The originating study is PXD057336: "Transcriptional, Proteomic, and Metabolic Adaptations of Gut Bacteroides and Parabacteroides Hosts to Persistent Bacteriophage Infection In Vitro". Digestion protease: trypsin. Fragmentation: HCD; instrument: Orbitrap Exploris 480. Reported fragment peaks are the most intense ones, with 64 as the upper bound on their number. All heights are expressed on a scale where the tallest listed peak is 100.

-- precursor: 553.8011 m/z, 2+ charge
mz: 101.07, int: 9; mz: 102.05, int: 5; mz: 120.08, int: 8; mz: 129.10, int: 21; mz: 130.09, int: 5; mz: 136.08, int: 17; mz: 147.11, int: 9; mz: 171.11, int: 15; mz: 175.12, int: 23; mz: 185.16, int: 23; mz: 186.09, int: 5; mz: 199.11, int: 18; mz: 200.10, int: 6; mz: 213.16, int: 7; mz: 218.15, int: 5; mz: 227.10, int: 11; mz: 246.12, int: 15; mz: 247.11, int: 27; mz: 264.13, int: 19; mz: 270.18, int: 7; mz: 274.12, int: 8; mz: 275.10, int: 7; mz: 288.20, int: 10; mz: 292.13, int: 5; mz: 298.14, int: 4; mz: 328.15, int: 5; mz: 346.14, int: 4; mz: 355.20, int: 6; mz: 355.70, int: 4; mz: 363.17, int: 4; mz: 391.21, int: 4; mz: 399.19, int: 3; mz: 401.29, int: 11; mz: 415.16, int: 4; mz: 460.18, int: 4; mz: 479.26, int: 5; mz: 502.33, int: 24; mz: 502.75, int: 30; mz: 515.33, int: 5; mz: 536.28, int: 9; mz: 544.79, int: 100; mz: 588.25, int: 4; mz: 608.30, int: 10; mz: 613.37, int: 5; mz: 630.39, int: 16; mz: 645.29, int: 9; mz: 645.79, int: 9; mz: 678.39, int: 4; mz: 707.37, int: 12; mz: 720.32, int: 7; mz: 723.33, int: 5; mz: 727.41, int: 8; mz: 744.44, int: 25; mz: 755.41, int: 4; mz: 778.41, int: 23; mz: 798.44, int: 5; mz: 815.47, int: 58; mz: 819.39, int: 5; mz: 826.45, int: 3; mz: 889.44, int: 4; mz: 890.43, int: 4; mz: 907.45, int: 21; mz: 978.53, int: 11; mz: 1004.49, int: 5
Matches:
  QYANQTLLR | high
Modified residues: none
Molecular formula: C48H79N15O15
Calculated monoisotopic mass: 1105.5880 Da
Mass error: -0.3 ppm
Cleavages seen: 8 of 8
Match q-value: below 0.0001
Precursor neutral mass: 1105.588 Da
Order not shown by the fragments: none
Fragment assignments: y1 +R at 175.12, y2 +L at 288.20, y3 +L at 401.29, y4 +T at 502.33, y5 +Q at 630.39, y6 +N at 744.44, y7 +A at 815.47, y8 +Y at 978.53, b2 +QY at 292.13, b3 +A at 363.17, b7 at 819.39, y5-NH3 at 613.37, y6-NH3 at 727.41, y7-NH3 at 798.44, b2-H2O at 274.12, b2-NH3 at 275.10, b3-NH3 at 346.14, b4-NH3 at 460.18, a1 at 101.07, a2 at 264.13, precursor-H2O(2+) at 544.79, int(AN) at 186.09, imm Y at 136.08
Likely interfering peptide: TPEAVENFAK (2+, m/z 553.28): y1 at 147.11, b2 at 199.11, y2 at 218.15, b3 at 328.15, b4 at 399.19, y4 at 479.26, y5 at 608.30, y6 at 707.37, y7 at 778.41, y8 at 907.45